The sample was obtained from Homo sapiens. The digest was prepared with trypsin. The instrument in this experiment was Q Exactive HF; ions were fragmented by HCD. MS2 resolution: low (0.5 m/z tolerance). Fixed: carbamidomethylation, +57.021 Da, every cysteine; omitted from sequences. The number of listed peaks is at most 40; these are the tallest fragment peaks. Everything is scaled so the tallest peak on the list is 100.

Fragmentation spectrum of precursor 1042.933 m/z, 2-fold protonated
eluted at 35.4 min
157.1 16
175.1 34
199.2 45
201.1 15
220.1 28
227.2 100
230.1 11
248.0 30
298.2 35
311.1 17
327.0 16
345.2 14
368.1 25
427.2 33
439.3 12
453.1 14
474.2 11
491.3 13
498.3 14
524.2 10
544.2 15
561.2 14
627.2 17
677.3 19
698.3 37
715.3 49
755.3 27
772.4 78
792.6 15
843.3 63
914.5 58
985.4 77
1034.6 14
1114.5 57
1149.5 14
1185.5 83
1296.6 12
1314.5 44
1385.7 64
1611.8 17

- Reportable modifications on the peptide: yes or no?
  No, there is none to report.

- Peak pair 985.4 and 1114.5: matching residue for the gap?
  Subtraction gives 129.1, which matches the residue mass of glutamate (E) (129.0).

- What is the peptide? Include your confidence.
    CSPEPEAEAEAAAGPGPCER (prob. 0.99)

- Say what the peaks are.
  175.1  y1 +R
561.2  y4 +PCE
715.3  y6 +PG
772.4  y7 +G
843.3  y8 +A
914.5  y9 +A
985.4  y10 +A
1114.5  y11 +E
1185.5  y12 +A
1314.5  y13 +E
1385.7  y14 +A
1611.8  y16 +PE
248.0  b2 +CS
345.2  b3 +P
474.2  b4 +E
157.1  y1-H2O
544.2  y4-NH3
698.3  y6-NH3
755.3  y7-NH3
1296.6  y13-H2O
230.1  b2-H2O
327.0  b3-H2O
220.1  a2

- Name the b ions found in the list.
  b2, b3 and b4.

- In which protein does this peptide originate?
  Sequestosome-1 (SQSTM1, Q13501), residues 27 to 46.